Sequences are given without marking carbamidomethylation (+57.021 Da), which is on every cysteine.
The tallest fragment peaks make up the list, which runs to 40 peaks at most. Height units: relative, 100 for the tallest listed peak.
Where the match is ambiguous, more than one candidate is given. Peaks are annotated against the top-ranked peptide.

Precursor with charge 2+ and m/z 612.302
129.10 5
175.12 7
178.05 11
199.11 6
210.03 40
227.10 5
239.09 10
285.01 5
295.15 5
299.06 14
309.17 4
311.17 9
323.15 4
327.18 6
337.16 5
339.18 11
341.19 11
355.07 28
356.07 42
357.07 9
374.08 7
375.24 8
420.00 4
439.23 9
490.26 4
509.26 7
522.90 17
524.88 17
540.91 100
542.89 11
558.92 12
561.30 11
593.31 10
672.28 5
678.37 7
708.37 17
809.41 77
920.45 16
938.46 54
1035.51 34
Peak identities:
175.12 y(1)
375.24 y(3)
490.26 y(4)
561.30 y(5)
708.37 y(6)
809.41 y(7)
938.46 y(8)
1035.51 y(9)
920.45 y(8)-18
509.26 y(9)-18^2+
Peptide matches:
1. TSPETFADSLR (prob. 0.99)
Modifications: none; Elemental formula: C52H82N14O20; Monoisotopic mass: 1222.5830 Da; Intensity explained: 35%; Protein's organism: Chlamydomonas reinhardtii; Measured neutral mass: 1222.589 Da; Order not fixed by the main ion series: T1-S2, S9-L10

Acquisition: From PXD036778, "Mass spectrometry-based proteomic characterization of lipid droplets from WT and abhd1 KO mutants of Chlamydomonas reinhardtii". This one is from Chlamydomonas reinhardtii. Recorded for this sample: material: isolated lipid droplets; treatment: nitrogen starvation; genotype: wild type. The protease used was trypsin. The mass spectrometer used for acquisition was Q Exactive HF.